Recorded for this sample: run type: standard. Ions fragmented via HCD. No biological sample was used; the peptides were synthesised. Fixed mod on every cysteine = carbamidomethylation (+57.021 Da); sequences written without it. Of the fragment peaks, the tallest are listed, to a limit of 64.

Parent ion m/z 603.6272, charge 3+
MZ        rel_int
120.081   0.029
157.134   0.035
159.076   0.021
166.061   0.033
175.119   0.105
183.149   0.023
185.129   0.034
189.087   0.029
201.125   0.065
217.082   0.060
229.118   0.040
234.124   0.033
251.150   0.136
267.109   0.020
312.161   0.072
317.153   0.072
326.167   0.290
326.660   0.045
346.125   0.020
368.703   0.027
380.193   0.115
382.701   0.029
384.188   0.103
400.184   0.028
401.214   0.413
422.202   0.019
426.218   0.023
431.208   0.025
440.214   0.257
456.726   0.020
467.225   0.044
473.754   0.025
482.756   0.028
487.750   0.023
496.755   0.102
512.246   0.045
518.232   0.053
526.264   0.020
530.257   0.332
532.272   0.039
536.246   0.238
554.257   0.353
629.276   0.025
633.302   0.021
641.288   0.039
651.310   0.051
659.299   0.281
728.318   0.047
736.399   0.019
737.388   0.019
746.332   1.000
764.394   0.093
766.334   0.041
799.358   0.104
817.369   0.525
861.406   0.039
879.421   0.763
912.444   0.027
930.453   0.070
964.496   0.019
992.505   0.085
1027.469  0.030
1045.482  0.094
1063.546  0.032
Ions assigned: int. LA-CO at 157.13, int. AS at 159.08, y1 at 175.12, int. LA at 185.13, int. ES-CO at 189.09, int. LD-CO at 201.13, int. ES at 217.08, int. LD at 229.12, b2 at 251.15, int. HE at 267.11, b6-H2O 2+ at 317.15, int. SEE at 346.13, b3 at 380.19, b7 2+ at 382.70, y3-NH3 at 384.19, y7-H2O 2+ at 400.18, y3 at 401.21, b8-H2O 2+ at 431.21, b8 2+ at 440.21, y8-H2O 2+ at 456.73, b4 at 467.23, b9-H2O 2+ at 487.75, b9 2+ at 496.76, y4-H2O at 512.25, a5 at 526.26, y4 at 530.26, b10 2+ at 532.27, b5-H2O at 536.25, b5 at 554.26, b6-H2O at 633.30, y5-H2O at 641.29, b6 at 651.31, y5 at 659.30, y6-H2O at 728.32, a7 at 736.40, y6 at 746.33, b7 at 764.39, y7-H2O at 799.36, y7 at 817.37, b8-H2O at 861.41, b8 at 879.42, y8-H2O at 912.44, y8 at 930.45, b9 at 992.51, y9-H2O at 1027.47, y9 at 1045.48, b10 at 1063.55
Sequences that fit:
1. IHESSPLDLASEEPER (confidence 99%)
Molecular formula: C76H121N21O30 | Calculated monoisotopic mass: 1807.8588 Da | Precursor error: +0.5 ppm | Share of listed intensity explained: 88% | Bond coverage: 13 of 15 | Neutral mass: 1807.860 Da | Residues whose order the peaks leave open: I1-H2, P14-E15